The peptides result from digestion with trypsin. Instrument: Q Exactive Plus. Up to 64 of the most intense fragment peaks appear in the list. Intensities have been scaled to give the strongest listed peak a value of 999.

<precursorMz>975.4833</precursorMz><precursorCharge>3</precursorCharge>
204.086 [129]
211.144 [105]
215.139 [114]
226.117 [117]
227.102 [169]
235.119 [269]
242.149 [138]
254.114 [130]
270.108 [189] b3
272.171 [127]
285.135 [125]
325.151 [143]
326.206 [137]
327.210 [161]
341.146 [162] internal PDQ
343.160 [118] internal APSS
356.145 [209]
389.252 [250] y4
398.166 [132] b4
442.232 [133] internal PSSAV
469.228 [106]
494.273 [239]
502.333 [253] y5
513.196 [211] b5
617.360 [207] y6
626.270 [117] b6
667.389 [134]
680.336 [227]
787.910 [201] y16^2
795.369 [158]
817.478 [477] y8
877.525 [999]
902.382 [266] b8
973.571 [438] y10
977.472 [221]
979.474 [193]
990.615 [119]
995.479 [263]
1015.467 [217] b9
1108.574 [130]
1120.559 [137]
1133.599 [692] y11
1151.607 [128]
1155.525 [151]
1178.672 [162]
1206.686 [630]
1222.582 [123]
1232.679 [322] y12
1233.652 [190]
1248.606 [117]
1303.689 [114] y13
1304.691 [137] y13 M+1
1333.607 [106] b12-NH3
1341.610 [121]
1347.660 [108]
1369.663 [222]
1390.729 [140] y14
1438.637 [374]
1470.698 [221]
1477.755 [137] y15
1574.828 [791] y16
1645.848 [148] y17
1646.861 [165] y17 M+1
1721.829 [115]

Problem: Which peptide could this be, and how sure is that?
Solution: GPDQDIEFIYTAPSSAVC[Carbamidomethyl]GVSLDIGGKK (very high, 99%)

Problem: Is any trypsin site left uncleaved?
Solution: The peptide has 1, after K27.

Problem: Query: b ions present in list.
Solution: b3, b4, b5, b6, b8 and b9.

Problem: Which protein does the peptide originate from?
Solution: Metalloproteinase inhibitor 2 (JEQ12_002505, A0A6P9FRF3), residues 81 to 108 (other genes whose proteins hold it: 2).

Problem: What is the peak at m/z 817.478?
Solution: m/z: 817.478 | Ion: y8 | Description: the last 8 residues (SLDIGGKK), charge 1+